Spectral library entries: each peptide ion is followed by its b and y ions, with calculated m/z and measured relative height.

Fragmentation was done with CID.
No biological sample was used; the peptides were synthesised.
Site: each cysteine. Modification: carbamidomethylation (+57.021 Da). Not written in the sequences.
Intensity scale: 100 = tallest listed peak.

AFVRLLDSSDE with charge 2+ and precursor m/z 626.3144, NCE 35
219.1128/3% b2
263.0874/15% y2
294.1868/1% b5^2+
318.1812/2% b3
350.1194/10% y3
408.2423/1% b7^2+
437.1514/21% y4
451.7584/2% b8^2+
467.7274/1% y8^2+
474.2823/9% b4
495.2744/1% b9^2+
517.2617/3% y9^2+
552.1784/51% y5
552.7878/33% b10^2+
587.3664/9% b5
590.7958/2% y10^2+
665.2625/6% y6
700.4504/100% b6
778.3465/8% y7
815.4774/46% b7
902.5094/33% b8
934.4476/7% y8
989.5414/22% b9
1033.5160/9% y9
1104.5684/22% b10
1180.5845/1% y10

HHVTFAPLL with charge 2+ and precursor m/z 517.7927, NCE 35
245.1860/3% y2
275.1251/2% b2
342.2387/71% y3
347.1770/5% b6^2+
374.1935/5% b3
395.7034/76% b7^2+
413.2758/13% y4
449.2633/1% y8^2+
452.2454/86% b8^2+
475.2412/3% b4
560.3442/2% y5
622.3096/12% b5
661.3920/2% y6
693.3467/100% b6
760.4603/1% y7
790.3995/1% b7
897.5193/1% y8
903.4835/8% b8

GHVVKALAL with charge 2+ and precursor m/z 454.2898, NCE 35
132.1019/3% y1
195.0876/91% b2
197.1159/1% b4^2+
203.1390/15% y2
258.1812/1% y5^2+
261.1634/1% b5^2+
294.1561/64% b3
296.6819/3% b6^2+
316.2231/1% y3
353.2239/15% b7^2+
357.2496/7% y7^2+
387.2602/4% y4
388.7425/80% b8^2+
393.2245/18% b4
515.3552/16% y5
521.3195/4% b5
592.3566/14% b6
614.4236/86% y6
705.4406/24% b7
713.4920/100% y7
776.4777/19% b8
850.5509/1% y8

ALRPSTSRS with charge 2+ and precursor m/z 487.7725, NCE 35
185.1284/10% b2
262.1510/2% y2
263.1608/1% b5^2+
269.1350/3% y5^2+
317.6614/2% y6^2+
341.2296/45% b3
349.1830/5% y3
357.2007/1% b7^2+
395.7119/10% y7^2+
435.2512/100% b8^2+
438.2823/3% b4
450.2307/13% y4
452.2540/10% y8^2+
525.3143/6% b5
537.2627/4% y5
626.3621/10% b6
634.3155/95% y6
713.3940/10% b7
790.4166/1% y7
869.4952/3% b8
903.5007/1% y8

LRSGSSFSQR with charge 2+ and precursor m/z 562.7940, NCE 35
175.1190/21% y1
251.1426/5% b5^2+
270.1924/21% b2
294.6586/3% b6^2+
303.1775/9% y2
312.6586/2% y5^2+
356.1747/12% y6^2+
357.2245/7% b3
368.1928/3% b7^2+
384.6854/9% y7^2+
390.2096/18% y3
411.7089/7% b8^2+
414.2459/6% b4
428.2014/14% y8^2+
501.2780/33% b5
506.2520/37% y9^2+
537.2780/51% y4
588.3100/16% b6
624.3100/27% y5
711.3420/14% y6
735.3784/32% b7
768.3635/31% y7
822.4105/20% b8
855.3955/100% y8
950.4690/44% b9
1011.4966/1% y9

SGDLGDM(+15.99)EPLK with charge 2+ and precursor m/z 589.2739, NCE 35
260.0877/36% b3
260.1969/36% y2
317.1674/1% y5^2+
357.2496/14% y3
373.1718/15% b4
403.1917/1% y7^2+
430.1932/8% b5
459.7337/12% y8^2+
486.2922/7% y4
517.2471/11% y9^2+
545.2202/8% b6
633.3276/11% y5
692.2556/3% b7
748.3546/24% y6
805.3760/100% y7
821.2982/9% b8
918.3510/17% b9
918.4601/17% y8
1031.4351/10% b10
1033.4871/2% y9
1090.5085/1% y10

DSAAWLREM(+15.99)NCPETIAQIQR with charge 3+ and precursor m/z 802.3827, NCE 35
274.1034/4% b3
303.1775/15% y2
308.1823/3% y5^2+
345.1405/14% b4
415.2481/7% y7^2+
416.2616/26% y3
465.2274/1% b8^2+
479.7694/1% y8^2+
528.2958/50% y9^2+
531.2198/22% b5
544.3202/43% y4
595.7666/13% b10^2+
608.3112/28% y10^2+
615.3573/100% y5
644.3038/25% b6
665.3326/20% y11^2+
675.7819/97% b11^2+
724.3083/13% b12^2+
728.4413/42% y6
738.8503/37% y12^2+
788.8296/46% b13^2+
829.4890/40% y7
839.3534/30% b14^2+
881.4222/59% y14^2+
895.8954/41% b15^2+
929.4476/25% b8
931.4140/37% b16^2+
937.9642/82% y15^2+
958.5316/18% y8
995.4433/29% b17^2+
1031.0039/33% y16^2+
1051.9854/58% b18^2+
1055.5844/93% y9
1066.5225/38% y17^2+
1076.4829/15% b9
1102.0410/11% y18^2+
1116.0146/24% b19^2+
1145.5570/4% y19^2+
1190.5259/15% b10
1215.6150/6% y10
1329.6580/3% y11
1350.5565/21% b11
1447.6093/2% b12
1476.6934/1% y12
1576.6519/1% b13
1677.6996/1% b14
1790.7837/1% b15

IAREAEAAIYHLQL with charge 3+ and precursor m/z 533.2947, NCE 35
171.1184/1% b3^2+
185.1284/1% b2
260.1605/1% y2
271.1583/1% b5^2+
335.6796/2% b6^2+
337.1870/1% y5^2+
341.2296/1% b3
371.1981/4% b7^2+
373.2445/1% y3
393.7291/5% y6^2+
406.7167/11% b8^2+
429.2476/3% y7^2+
463.2587/15% b9^2+
464.7662/3% y8^2+
470.2722/1% b4
510.3035/3% y4
529.2875/1% y9^2+
541.3093/1% b5
544.7904/2% b10^2+
564.8060/1% y10^2+
613.3198/3% b11^2+
629.3273/1% y11^2+
669.8619/15% b12^2+
670.3519/15% b6
673.3668/19% y5
707.3779/1% y12^2+
733.8912/100% b13^2+
741.3890/4% b7
786.4509/8% y6
812.4261/11% b8
857.4880/2% y7
925.5101/1% b9
928.5251/1% y8
1057.5676/1% y9
1088.5735/1% b10
1225.6324/1% b11

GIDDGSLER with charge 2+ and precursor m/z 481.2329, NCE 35
171.1128/19% b2
175.1190/4% y1
281.1532/1% y5^2+
286.1397/11% b3
304.1616/7% y2
338.6667/1% y6^2+
396.1801/7% y7^2+
401.1667/12% b4
417.2456/9% y3
452.7222/4% y8^2+
458.1881/7% b5
504.2776/7% y4
545.2202/4% b6
561.2991/18% y5
658.3043/5% b7
676.3260/19% y6
787.3469/5% b8
791.3530/100% y7
904.4371/1% y8

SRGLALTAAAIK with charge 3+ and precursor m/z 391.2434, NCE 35
147.1128/1% y1
151.0846/1% b3^2+
166.1206/1% y3^2+
237.1577/1% y5^2+
243.1452/1% b5^2+
244.1404/1% b2
260.1969/1% y2
287.6816/5% y6^2+
299.6872/7% b6^2+
331.2340/1% y3
344.2236/3% y7^2+
350.2110/6% b7^2+
379.7422/1% y8^2+
385.7296/100% b8^2+
402.2711/3% y4
414.2459/1% b4
421.2481/1% b9^2+
436.2842/1% y9^2+
456.7667/2% b10^2+
473.3082/4% y5
485.2831/3% b5
513.3087/1% b11^2+
542.8455/1% y11^2+
574.3559/5% y6
598.3671/2% b6
687.4399/1% y7
699.4148/1% b7
912.5261/1% b10

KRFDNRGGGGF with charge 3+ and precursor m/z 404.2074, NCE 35
143.1053/1% b2^2+
166.0863/32% y1
223.1077/9% y2
274.1530/9% b4^2+
275.6403/1% y6^2+
280.1292/1% y3
285.2033/1% b2
331.1745/1% b5^2+
332.6617/1% y7^2+
390.1752/1% y8^2+
394.1721/2% y5
409.2250/1% b6^2+
432.2718/1% b3
437.7357/1% b7^2+
463.7094/1% y9^2+
466.2465/4% b8^2+
494.7572/19% b9^2+
523.2679/100% b10^2+
541.7599/7% y10^2+
547.2987/2% b4
550.2732/1% y6
661.3416/1% b5
664.3162/7% y7
779.3431/1% y8
926.4115/1% y9

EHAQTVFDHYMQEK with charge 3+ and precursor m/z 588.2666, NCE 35
267.1088/7% b2
268.1309/1% y4^2+
276.1554/2% y2
284.1297/1% b5^2+
338.1459/2% b3
349.6625/1% y5^2+
404.2140/2% y3
407.1981/1% b7^2+
418.1920/18% y6^2+
466.2045/1% b4
475.7055/4% y7^2+
533.2410/2% b9^2+
535.2545/6% y4
549.2397/26% y8^2+
567.2521/2% b5
598.7739/8% y9^2+
614.7727/1% b10^2+
649.2977/31% y10^2+
666.3206/2% b6
680.2930/2% b11^2+
698.3178/8% y5
713.3270/20% y11^2+
744.3223/1% b12^2+
748.8456/100% y12^2+
808.8436/7% b13^2+
813.3890/1% b7
817.3750/6% y13^2+
835.3767/2% y6
928.4159/2% b8
950.4036/4% y7
1065.4749/1% b9
1097.4720/3% y8
1196.5405/1% y9
1228.5382/1% b10
1297.5881/1% y10
1359.5786/1% b11

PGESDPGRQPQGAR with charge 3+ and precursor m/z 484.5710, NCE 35
155.0815/11% b2
175.1190/14% y1
216.1217/1% y4^2+
246.1561/2% y2
264.6481/2% y5^2+
284.1241/36% b3
303.1775/6% y3
371.1561/21% b4
398.6828/7% b8^2+
406.7279/11% y7^2+
431.2361/4% y4
435.2386/6% y8^2+
462.7121/9% b9^2+
483.7650/1% y9^2+
486.1831/1% b5
511.2385/4% b10^2+
528.2889/49% y5
541.2785/10% y10^2+
575.2678/2% b11^2+
583.2358/1% b6
584.7945/35% y11^2+
603.7785/2% b12^2+
639.2971/14% b13^2+
640.2573/8% b7
649.3158/49% y12^2+
656.3475/36% y6
677.8265/100% y13^2+
796.3584/1% b8
812.4485/1% y7
869.4700/1% y8
924.4170/1% b9
966.5228/1% y9
1021.4697/1% b10